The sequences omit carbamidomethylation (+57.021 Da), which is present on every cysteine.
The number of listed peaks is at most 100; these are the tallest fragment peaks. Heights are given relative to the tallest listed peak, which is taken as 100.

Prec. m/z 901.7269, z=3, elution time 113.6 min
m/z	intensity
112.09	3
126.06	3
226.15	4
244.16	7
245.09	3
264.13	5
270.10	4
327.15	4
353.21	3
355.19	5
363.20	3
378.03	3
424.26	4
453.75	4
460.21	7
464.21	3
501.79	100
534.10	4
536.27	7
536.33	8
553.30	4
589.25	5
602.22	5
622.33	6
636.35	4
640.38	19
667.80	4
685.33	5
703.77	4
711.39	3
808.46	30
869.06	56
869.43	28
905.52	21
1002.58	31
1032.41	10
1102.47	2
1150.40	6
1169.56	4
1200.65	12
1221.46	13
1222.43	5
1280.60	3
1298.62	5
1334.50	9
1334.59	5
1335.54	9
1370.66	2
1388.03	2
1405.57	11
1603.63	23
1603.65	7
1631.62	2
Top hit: SRSEESDDEDAIAES[Phospho]PPPAPTPTPK
Confidence: 99%
Runners-up: n/a
Modified residues: phosphorylation on S15 | Elemental formula: C109H172N29O49P | Mass error: -0.3 ppm | Share of listed intensity explained: 72% | Stretches of unproven order: S1-E4, S6-D10, P18-A19, P20-T23, P24-K25
Annotated peaks:
244.16: y2
640.38: y6
808.46: y8
905.52: y9
1002.58: y10
501.79: y10^2+
1169.56: y11
1298.62: y12
685.33: y13^2+
460.21: b4
589.25: b5
1150.40: b10
1221.46: b11
1405.57: b13
1032.41: b19^2+
226.15: y2-H2O
424.26: y4-H2O
1200.65: y12-H3PO4
1280.60: y12-H2O
636.35: y13-H3PO4^2+
602.22: b11-H2O^2+
1603.63: b15-H3PO4
869.06: prec-H3PO4^3+

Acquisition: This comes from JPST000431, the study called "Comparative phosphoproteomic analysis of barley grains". Conditions of this sample: organism: Hordeum vulgare; material: seed embryo; extract: phosphopeptide enrichment (HAMMOC). Proteolytic enzyme: trypsin. The data come from TripleTOF 5600.